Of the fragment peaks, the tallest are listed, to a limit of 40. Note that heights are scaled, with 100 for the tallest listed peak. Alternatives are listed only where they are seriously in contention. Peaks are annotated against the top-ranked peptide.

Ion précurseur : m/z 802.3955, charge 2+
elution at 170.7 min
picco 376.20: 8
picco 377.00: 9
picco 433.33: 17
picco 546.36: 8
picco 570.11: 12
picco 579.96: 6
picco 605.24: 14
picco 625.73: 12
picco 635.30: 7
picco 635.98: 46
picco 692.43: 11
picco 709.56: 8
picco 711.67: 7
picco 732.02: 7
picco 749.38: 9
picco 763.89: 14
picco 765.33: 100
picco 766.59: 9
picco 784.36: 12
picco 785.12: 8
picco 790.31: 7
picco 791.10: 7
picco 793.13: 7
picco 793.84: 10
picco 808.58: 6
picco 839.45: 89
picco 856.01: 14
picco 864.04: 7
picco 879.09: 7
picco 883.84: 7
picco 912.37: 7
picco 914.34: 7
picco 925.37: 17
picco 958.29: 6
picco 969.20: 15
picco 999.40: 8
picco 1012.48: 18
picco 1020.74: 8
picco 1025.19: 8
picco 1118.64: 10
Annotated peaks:
  765.33 y6
  912.37 y7 +F
  999.40 y8 +S
  377.00 b1 +(+229.16)-F
  605.24 b3 +PM
  692.43 b4 +S
  839.45 b5 +F
Ranking:
1) (+229.16)-FPMSFPPQFNY (0.50)
Neutral mass: 1602.776 Da

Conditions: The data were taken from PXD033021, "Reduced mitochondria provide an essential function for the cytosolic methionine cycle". The sample was sourced from Paratrimastix pyriformis. Sample conditions: material: cells; tmt channels: differential centrifugation subcellular fractions (LOPIT). Protease for the digest: trypsin. The spectra come from Orbitrap Fusion, and fragmentation was by CID. Fragment tolerance: 0.5 m/z.